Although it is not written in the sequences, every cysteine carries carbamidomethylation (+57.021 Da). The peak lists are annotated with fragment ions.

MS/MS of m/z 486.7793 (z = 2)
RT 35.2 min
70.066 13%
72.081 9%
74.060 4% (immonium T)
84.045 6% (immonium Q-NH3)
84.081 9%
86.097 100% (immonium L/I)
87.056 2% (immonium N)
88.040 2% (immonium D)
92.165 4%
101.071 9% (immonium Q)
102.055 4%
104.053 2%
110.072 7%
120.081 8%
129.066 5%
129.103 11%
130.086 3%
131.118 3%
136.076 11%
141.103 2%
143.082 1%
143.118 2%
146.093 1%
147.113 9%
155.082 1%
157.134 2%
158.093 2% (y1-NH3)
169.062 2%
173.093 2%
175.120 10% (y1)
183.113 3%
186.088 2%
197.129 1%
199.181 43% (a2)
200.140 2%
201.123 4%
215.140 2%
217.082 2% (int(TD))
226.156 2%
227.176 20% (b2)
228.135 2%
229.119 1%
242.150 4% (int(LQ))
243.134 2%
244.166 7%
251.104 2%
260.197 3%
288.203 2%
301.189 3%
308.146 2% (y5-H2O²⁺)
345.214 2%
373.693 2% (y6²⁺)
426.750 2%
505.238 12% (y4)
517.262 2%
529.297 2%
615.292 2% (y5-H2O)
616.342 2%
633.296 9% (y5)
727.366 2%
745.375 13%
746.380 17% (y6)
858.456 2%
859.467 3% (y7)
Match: LLLQNTDR
Reliability: 0.55
Other contenders: LLLQGSADR, 0.25; IIEVGDTPK at M+1, 0.10
Another sequence also explains some of the peaks.

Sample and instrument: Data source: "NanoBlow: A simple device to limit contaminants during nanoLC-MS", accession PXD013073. The sample was obtained from Mus musculus. Whole mouse brain lysed in SDC, reduced/alkylated, trypsin digested, HLB-SPE cleanup; Easy-nLC 1000 with 7 cm C18-AQ column, 12 or 120 min gradients, Q Exactive positive mode, top-15 DDA HCD. Sample conditions: material: brain tryptic digest; dose: 100 ng peptide injected. The sample was digested using trypsin. The instrument in this experiment was Q Exactive; ions were fragmented by HCD.